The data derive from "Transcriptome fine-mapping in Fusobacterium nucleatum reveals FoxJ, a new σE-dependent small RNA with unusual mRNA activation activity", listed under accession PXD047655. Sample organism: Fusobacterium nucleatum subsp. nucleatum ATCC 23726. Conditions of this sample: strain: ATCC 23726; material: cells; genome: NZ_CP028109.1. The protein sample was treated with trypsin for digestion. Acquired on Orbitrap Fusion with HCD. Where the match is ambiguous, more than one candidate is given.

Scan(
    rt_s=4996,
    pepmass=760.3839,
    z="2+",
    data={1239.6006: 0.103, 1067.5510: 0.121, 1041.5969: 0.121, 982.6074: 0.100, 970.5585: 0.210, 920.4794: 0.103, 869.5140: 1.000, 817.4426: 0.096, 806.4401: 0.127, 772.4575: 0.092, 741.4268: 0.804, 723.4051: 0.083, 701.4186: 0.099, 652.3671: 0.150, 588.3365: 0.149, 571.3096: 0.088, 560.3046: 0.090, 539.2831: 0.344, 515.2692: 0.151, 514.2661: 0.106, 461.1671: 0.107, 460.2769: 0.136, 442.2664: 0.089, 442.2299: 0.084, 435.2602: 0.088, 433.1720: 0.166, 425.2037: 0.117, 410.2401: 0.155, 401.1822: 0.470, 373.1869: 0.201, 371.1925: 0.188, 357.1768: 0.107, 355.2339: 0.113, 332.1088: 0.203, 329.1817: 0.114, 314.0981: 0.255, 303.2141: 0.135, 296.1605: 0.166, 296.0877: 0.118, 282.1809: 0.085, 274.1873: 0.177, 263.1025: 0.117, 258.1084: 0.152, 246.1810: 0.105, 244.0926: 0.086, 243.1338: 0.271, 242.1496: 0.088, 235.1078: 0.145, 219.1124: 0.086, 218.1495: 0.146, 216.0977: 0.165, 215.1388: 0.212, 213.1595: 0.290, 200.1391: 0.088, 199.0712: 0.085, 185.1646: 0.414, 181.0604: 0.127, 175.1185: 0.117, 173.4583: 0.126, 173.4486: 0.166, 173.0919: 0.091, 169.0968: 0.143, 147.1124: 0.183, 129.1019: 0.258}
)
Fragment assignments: 869.5140 y8+, 539.2831 PAIQE internal, 129.1019 y1-H2O+, 314.0981 b3-H2O+, 970.5585 y9+, 332.1088 b3+, 371.1925 IQE internal, 147.1124 y1+, 410.2401 PAIQ internal, 652.3671 PAIQEI internal, 588.3365 y5+, 218.1495 y2+, 460.2769 y4+, 1041.5969 y10+, 461.1671 b4-H2O+, 701.4186 y6+, 772.4575 y7+, 442.2664 y4-H2O+, 435.2602 y8++, 571.3096 y5-NH3+, 200.1391 y2-H2O+, 199.0712 b2-H2O+, 282.1809 PAI internal, 442.2299 AIQE internal
Match: ESDFATPAIQEIAK [99%]
Calculated monoisotopic mass: 1518.7566 Da | Share of listed intensity explained: 40% | Bonds covered: 10 of 13 | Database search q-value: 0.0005 | Species: Fusobacterium nucleatum | Measured neutral mass: 1518.753 Da | Residues the ladder does not order: E1-D3, E11-I12
Likely interfering peptide: VLLSQIC(+57.02)NDGDFNSSLTDRK, 3+, precursor 761.38. Ions: 213.1595 b2+, 303.2141 y2+, 806.4401 y7+, 920.4794 y8+, 1067.5510 y9+, 1239.6006 y11+